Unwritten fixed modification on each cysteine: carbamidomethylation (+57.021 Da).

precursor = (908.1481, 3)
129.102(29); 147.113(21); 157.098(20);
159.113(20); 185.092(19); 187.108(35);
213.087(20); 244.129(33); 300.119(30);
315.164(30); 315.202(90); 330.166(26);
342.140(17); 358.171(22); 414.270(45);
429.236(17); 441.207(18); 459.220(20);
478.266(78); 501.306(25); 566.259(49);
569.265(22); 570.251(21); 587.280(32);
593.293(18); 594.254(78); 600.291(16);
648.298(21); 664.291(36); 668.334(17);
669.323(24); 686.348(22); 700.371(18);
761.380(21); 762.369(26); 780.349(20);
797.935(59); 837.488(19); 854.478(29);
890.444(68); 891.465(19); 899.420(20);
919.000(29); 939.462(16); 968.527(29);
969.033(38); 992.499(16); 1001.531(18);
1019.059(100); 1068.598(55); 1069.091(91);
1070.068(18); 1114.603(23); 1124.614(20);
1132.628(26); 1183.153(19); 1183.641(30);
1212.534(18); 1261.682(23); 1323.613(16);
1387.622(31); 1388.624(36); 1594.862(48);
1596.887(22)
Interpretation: VSGNTQVTVEIPVHFINEEKSPGLK
Certainty: 50%
Also possible: VSGNTQVTVEIPVHFINEEKSPGIK 50%
Mass alone cannot separate the I and L versions.
Interpreted peaks, assuming the first:
| m/z | ion |
|---|---|
| 1019.059 | y18²⁺ |
| 1069.091 | y19²⁺+i |
| 315.202 | y6²⁺ |
| 797.935 | y14²⁺ |
| 1068.598 | y19²⁺ |
| 1594.862 | y14 |
| 414.270 | y4 |
| 969.033 | y17²⁺+i |
| 187.108 | b2 |
| 244.129 | b3 |
| 587.280 | b6 |
| 968.527 | y17²⁺ |
| 129.102 | y1-H2O |
| 919.000 | y16²⁺ |
| 854.478 | y15²⁺ |
| 330.166 | int(TVE) |
| 1132.628 | y20²⁺ |
| 501.306 | y5 |
| 669.323 | b7-NH3 |
| 1114.603 | y10 |
| 1261.682 | y11 |
| 358.171 | b4 |
| 569.265 | b6-H2O |
| 686.348 | b7 |
| 147.113 | y1 |
| 570.251 | b6-NH3 |
| 459.220 | b5 |
| 157.098 | int(SP-CO) |
| 159.113 | y3²⁺ |
| 1183.153 | y21²⁺ |
| 185.092 | int(SP) |
| 441.207 | b5-H2O |
| 1001.531 | y9 |
| 668.334 | b7-H2O |
| 429.236 | int(VTVE) |

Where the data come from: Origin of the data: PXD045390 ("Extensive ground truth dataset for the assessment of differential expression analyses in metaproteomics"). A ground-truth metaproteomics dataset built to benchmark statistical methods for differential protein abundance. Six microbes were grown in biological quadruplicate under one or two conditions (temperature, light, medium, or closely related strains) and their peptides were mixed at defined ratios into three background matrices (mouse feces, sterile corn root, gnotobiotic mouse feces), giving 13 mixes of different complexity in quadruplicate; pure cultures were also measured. Protease used: trypsin. MS2 spectra: HCD, acquired on Orbitrap Exploris 480.